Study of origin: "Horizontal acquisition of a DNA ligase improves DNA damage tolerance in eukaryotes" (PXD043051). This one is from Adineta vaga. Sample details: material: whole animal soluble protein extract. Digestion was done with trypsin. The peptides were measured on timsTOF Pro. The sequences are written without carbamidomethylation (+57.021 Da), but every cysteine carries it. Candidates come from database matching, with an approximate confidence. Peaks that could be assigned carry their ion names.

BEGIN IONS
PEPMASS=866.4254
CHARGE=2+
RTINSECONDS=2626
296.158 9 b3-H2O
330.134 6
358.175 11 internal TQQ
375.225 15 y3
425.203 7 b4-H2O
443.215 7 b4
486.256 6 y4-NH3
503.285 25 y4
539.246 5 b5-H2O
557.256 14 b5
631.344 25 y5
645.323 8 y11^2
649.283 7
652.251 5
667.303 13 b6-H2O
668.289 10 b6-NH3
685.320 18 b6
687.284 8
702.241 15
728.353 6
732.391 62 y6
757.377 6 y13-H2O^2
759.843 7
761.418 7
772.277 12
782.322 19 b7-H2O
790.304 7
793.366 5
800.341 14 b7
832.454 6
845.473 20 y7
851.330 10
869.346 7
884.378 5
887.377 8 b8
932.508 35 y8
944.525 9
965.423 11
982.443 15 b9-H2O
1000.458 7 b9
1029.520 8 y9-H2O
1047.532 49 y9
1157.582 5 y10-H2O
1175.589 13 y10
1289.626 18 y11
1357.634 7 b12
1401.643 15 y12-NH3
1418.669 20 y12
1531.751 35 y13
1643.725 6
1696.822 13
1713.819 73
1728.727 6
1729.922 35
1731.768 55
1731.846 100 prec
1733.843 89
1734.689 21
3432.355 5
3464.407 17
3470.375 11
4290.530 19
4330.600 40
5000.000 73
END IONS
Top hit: EALENQDSITQQLDK
ID confidence: 0.99
Molecular formula: C71H118N20O30; Cleavages seen: 11 of 14; Order not shown by the fragments: E1-A2, L13-K15